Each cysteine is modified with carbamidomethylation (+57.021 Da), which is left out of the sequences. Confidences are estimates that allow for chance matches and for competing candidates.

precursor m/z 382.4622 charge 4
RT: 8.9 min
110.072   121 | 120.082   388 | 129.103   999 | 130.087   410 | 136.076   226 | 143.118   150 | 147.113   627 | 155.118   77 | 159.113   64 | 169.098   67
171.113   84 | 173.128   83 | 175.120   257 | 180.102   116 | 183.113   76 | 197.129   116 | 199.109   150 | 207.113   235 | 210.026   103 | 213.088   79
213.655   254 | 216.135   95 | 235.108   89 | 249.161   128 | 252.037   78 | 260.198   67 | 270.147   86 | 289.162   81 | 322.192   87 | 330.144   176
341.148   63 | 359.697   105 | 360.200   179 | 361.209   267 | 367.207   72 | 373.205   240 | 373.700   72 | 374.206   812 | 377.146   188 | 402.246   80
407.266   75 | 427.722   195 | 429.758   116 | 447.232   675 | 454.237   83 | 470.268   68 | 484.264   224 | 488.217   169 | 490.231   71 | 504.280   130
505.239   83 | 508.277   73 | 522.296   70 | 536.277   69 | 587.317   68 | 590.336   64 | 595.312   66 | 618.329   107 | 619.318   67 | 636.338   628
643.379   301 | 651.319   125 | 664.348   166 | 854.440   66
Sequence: KKHETTELISANR
Posterior probability: 99%
Molecular formula: C64H111N21O22; Precursor error: -1.0 ppm; Bond coverage: 7 of 12; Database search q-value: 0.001; Protein: Antithrombin-III (serpinc1, Q8AYE3); Protein's organism: Danio rerio; Observed mass: 1525.820 Da
Marked peaks: 129.103 b2++ | 447.232 y4 | 175.120 y1 | 484.264 b8++ | 427.722 b7++ | 360.200 y3 | 110.072 immonium H | 289.162 y2 | 854.440 b7

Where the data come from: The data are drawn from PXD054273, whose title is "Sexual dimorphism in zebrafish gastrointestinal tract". The sample originates from Danio rerio. Recorded for this sample: material: gastrointestinal tract. The proteins underwent trypsin digestion. MS instrument: Q Exactive HF | fragmentation: HCD.